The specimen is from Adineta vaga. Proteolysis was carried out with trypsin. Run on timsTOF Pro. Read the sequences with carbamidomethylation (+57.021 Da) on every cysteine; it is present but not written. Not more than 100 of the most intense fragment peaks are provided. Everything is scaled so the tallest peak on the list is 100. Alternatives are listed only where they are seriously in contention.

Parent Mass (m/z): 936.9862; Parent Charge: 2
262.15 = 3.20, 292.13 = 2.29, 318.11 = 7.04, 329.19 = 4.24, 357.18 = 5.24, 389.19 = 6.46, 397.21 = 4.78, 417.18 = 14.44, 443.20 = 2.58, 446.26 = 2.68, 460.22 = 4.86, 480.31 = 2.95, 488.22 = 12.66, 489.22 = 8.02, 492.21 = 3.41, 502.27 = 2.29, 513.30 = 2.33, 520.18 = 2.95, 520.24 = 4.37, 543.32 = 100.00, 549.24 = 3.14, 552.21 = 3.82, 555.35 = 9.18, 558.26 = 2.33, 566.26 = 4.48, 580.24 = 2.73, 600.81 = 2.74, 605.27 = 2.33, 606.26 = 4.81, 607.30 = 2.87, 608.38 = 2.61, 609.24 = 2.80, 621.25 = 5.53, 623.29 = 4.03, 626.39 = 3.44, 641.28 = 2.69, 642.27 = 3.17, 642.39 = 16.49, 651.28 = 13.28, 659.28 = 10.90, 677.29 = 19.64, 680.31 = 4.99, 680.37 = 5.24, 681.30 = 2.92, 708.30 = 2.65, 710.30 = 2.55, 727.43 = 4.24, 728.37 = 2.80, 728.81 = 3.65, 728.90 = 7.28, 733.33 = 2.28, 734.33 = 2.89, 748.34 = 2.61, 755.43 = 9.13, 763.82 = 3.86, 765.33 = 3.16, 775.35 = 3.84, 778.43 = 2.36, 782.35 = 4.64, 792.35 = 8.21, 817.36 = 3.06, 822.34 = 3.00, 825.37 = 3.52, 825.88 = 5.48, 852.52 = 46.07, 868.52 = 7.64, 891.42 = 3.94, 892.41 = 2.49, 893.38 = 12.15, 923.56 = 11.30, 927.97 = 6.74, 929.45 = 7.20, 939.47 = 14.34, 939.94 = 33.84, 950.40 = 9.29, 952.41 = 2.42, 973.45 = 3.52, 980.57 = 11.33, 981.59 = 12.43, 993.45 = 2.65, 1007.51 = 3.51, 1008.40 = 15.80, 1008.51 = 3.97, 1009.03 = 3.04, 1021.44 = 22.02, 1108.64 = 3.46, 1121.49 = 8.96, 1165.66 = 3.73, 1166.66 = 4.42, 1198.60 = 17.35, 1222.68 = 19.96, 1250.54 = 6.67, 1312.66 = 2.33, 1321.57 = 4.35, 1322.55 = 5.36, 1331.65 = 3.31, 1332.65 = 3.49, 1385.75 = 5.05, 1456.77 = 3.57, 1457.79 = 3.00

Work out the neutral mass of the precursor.
From (m/z − 1.00728) × 2 we get 1871.958 Da.

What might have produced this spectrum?
AMDVAYGGQGAPIVPIGEK
How sure: confident, 99%
Lower-ranked matches: none in contention

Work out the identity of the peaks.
{"292.13": "int(AYG)", "318.11": "b3", "397.21": "int(PIGE)", "417.18": "b4", "446.26": "y4", "460.22": "a5", "488.22": "b5", "543.32": "y5", "623.29": "a6", "642.39": "y6", "651.28": "b6", "680.31": "a7", "708.30": "b7", "728.90": "y15(2+)", "765.33": "b8", "778.43": "y16(2+)", "852.52": "y8", "893.38": "b9", "923.56": "y9", "927.97": "prec-18(2+)", "950.40": "b10", "980.57": "y10", "993.45": "a11", "1021.44": "b11", "1108.64": "y11", "1165.66": "y12", "1166.66": "y12+i", "1222.68": "y13", "1312.66": "b14-18", "1385.75": "y14", "1456.77": "y15"}

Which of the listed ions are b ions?
b3, b4, b5, b6, b7, b8, b9, b10 and b11.

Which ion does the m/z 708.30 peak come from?
Ion b7 is the peak at m/z 708.30: the first 7 residues (AMDVAYG), charge 1+.

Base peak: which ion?
m/z 543.32 = y5; the last 5 residues (PIGEK), charge 1+.

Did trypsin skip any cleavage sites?
No site was missed.